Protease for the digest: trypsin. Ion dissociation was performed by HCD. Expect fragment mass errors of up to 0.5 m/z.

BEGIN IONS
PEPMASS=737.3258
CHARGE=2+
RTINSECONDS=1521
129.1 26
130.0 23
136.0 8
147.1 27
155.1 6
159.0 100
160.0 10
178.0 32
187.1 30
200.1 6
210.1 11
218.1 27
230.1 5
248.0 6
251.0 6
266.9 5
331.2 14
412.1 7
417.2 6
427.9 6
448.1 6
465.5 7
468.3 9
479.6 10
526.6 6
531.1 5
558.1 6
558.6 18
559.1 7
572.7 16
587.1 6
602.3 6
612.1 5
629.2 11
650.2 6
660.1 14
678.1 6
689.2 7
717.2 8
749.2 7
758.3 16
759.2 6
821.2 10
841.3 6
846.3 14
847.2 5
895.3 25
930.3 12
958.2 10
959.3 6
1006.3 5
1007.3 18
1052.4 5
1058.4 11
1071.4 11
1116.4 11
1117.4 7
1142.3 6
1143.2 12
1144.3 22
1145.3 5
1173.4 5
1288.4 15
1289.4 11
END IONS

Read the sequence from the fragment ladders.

Neutral mass 1472.637 Da (precursor m/z 737.3258, 2+).

y-ion ladder, read starting at the C-terminus, from H2O plus a proton (19.018):
y1 147.1: +128.1 = K/Q
y2 218.1: +71.0 = A
y3 331.2: +113.1 = L/I
y4 468.3: +137.1 = H
From the final y ion to the whole peptide (MH+): 1005.3 = a stretch that the mass alone does not identify

Stepping through the b ions from the N-terminus, beginning from a proton (1.007):
b ion 187.1: +186.1 = possibly W, or A + D, or E + G, or S + V (order not shown)
b ion 417.2: +230.1 = possibly D + D, or E + T, or M + V (order not shown)
b ion 717.2: +300.0 = possibly H + Y, or N + W (order not shown)
b ion 846.3: +129.1 = E
b ion 1006.3: +160.0 = C(+57.02)
b ion 1143.2: +136.9 = H
Taking water and the last b ion from MH+ leaves 312.4 = a gap consistent with R + R

Together the steps give [gap 186.1][gap 230.1][gap 300.0]EC[Carbamidomethyl]HLA(K/Q), with each open stretch written as its mass. Mass does not tell L from I, so L stands for either.

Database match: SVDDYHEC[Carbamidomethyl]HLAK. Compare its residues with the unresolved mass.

186.1: SV, 186.100 by calculation
230.1: DD, 230.054 by calculation
300.0: YH, 300.122 by calculation
Calculated mass 1472.635 Da; observed 1472.637 Da.

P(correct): 99%
Ion assignments: 147.1 -> y1, 218.1 -> y2, 331.2 -> y3, 468.3 -> y4, 187.1 -> b2, 417.2 -> b4, 717.2 -> b6, 846.3 -> b7, 1006.3 -> b8, 1143.2 -> b9, 129.1 -> y1-H2O, 200.1 -> y2-H2O, 159.0 -> a2, 689.2 -> a6, 136.0 -> Y immonium, 847.2 -> b7 isotope